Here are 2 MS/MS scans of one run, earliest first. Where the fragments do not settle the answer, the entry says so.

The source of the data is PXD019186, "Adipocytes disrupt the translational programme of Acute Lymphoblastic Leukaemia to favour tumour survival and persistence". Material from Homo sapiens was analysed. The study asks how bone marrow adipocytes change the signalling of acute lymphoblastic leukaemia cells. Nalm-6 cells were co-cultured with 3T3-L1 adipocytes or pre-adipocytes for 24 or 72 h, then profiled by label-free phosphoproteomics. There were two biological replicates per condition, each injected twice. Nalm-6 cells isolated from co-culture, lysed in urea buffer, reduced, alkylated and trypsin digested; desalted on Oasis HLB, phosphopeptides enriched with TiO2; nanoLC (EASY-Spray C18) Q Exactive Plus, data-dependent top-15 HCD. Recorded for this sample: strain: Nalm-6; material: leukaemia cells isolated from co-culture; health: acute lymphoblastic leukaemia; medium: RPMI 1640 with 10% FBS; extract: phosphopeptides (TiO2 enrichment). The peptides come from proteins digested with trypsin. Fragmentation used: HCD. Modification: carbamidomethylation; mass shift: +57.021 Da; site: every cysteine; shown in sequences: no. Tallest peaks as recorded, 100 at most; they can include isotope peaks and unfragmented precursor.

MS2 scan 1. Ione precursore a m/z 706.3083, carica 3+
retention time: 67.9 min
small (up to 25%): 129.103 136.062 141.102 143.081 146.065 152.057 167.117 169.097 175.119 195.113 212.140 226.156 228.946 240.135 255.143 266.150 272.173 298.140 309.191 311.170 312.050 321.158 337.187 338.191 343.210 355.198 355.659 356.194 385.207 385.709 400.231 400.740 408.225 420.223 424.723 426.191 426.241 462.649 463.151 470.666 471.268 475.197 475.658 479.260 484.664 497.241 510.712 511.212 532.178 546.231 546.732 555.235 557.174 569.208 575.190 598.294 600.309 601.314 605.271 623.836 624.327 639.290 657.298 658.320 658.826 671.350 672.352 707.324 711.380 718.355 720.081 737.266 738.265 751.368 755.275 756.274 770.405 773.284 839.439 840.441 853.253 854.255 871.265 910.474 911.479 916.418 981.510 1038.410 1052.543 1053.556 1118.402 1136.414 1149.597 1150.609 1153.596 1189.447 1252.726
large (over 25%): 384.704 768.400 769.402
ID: GPS[Phospho]PSS[Phospho]PTPPAAAAPAEQAPR, probability 0.60; else GPS[Phospho]PS[Phospho]SPTPPAAAAPAEQAPR, probability 0.15; else GPSPS[Phospho]S[Phospho]PTPPAAAAPAEQAPR, probability 0.15
Labelled peaks (best match): y1 = 175.12 | y2 = 272.17 | y3 = 343.21 | y4 = 471.27 | y5 = 600.31 | y6 = 671.35 | y7 = 768.40 | y7++ = 384.70 | y8 = 839.44 | y8++ = 420.22 | y9 = 910.47 | y10 = 981.51 | y11 = 1052.54 | y12 = 1149.60 | y13++ = 623.84 | b8 = 871.27 | b11 = 1136.41 | y2-NH3 = 255.14 | y7-NH3 = 751.37 | b4-H3PO4 = 321.16 | b6-H3PO4 = 575.19 | b8-H3PO4 = 773.28 | b8-H2O = 853.25 | b11-H2O = 1118.40 | internal PA-CO = 141.10 | internal AA = 143.08 | internal PP-CO = 167.12 | internal PA = 169.10 | internal PP = 195.11 | internal PAA = 240.14 | internal PPA = 266.15 | internal PAE = 298.14 | internal PAAA = 311.17 | internal PPAA = 337.19 | internal PPAAA = 408.23 | internal PPAAAA = 479.26 | internal PPAA isotope = 338.19 | y7++ isotope = 385.21 | y7++ 2nd isotope = 385.71 | y5 isotope = 601.31 | y6 isotope = 672.35 | y7 isotope = 769.40 | y7 2nd isotope = 770.41 | y8 isotope = 840.44 | b8-H2O isotope = 854.26 | y9 isotope = 911.48 | y12 isotope = 1150.61

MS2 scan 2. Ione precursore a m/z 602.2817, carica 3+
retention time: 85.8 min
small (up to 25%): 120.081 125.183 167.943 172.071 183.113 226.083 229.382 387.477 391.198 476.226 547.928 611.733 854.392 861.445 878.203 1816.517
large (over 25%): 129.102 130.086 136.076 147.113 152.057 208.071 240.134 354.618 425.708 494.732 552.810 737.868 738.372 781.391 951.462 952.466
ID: YPS[Phospho]LGQKPGGSDFLMK, probability 0.50; else Y[Phospho]PSLGQKPGGSDFLMK, probability 0.05
Labelled peaks (best match): y1 = 147.11 | y9 = 951.46 | y15+++ = 547.93 | b7 = 854.39 | b8++ = 476.23 | y1-H2O = 129.10 | y1-NH3 = 130.09 | immonium F = 120.08 | immonium Y = 136.08 | y9 isotope = 952.47